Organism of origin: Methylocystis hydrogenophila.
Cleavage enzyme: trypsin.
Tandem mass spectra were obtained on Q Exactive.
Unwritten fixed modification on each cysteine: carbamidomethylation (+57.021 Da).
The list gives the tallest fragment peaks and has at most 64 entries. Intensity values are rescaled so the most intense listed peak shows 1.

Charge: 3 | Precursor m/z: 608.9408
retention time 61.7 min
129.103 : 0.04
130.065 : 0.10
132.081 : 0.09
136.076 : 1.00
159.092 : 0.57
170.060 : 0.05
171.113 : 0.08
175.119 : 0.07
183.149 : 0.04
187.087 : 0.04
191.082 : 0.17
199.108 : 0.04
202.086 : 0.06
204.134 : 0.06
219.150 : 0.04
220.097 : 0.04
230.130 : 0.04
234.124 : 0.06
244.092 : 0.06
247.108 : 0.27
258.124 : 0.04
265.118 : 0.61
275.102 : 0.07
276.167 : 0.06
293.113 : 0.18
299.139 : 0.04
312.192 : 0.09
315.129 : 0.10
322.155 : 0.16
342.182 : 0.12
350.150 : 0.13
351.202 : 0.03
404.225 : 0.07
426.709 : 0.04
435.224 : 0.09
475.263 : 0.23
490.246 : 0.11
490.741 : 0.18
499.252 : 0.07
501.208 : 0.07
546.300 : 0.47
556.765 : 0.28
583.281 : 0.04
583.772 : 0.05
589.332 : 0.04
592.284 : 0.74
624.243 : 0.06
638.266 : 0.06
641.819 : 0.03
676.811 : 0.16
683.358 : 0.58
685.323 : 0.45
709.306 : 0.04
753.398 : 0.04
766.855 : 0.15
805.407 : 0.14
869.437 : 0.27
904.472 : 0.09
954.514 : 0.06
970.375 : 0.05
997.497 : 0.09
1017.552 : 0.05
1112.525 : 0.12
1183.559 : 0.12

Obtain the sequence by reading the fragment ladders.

Charge 3+ and m/z 608.9408 put the neutral mass of the precursor at 1823.801 Da.

Reading the y ions from the C-terminus, with water plus a proton (19.018) as the start:
y1 175.119: +156.101 = R
y2 276.167: +101.048 = T
y3 404.225: +128.058 = Q
y4 475.263: +71.038 = A
y5 546.300: +71.037 = A
y6 683.358: +137.058 = H
y7 869.437: +186.079 = W
y8 997.497: +128.060 = Q
y9 1112.525: +115.028 = D
y10 1183.559: +71.034 = A
From the last y ion to the intact peptide (MH+): 641.25 = unidentified residues

Sequence with mass gaps: [gap 641.25]ADQWHAAQTR.

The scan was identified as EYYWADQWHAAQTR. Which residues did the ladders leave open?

641.25: EYYW, 641.249 by calculation
The peptide's calculated mass is 1823.802 Da.

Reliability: 99%
Peak labels: imm Y = 136.08, y10++ = 592.28, a2 = 265.12, y6 = 683.36, imm W = 159.09, y5 = 546.30, y11++ = 685.32, y9++ = 556.77, y7 = 869.44, y4 = 475.26, b2 = 293.11, y8-NH3++ = 490.74, y11-NH3++ = 676.81, internal YW-CO = 322.16, y12++ = 766.86, internal YW = 350.15, y6++ = 342.18, y9 = 1112.53, y10 = 1183.56, y8-H2O++ = 490.25, internal ADQ = 315.13, y7++ = 435.22, y8 = 997.50, y1 = 175.12, b2-H2O = 275.10, y3 = 404.23, y8++ = 499.25, internal WADQ = 501.21, b4-H2O = 624.24, y2 = 276.17, internal DQ = 244.09, y10-NH3++ = 583.77, internal WA = 258.12, y7-NH3++ = 426.71, internal WA-CO = 230.13, y10-H2O++ = 583.28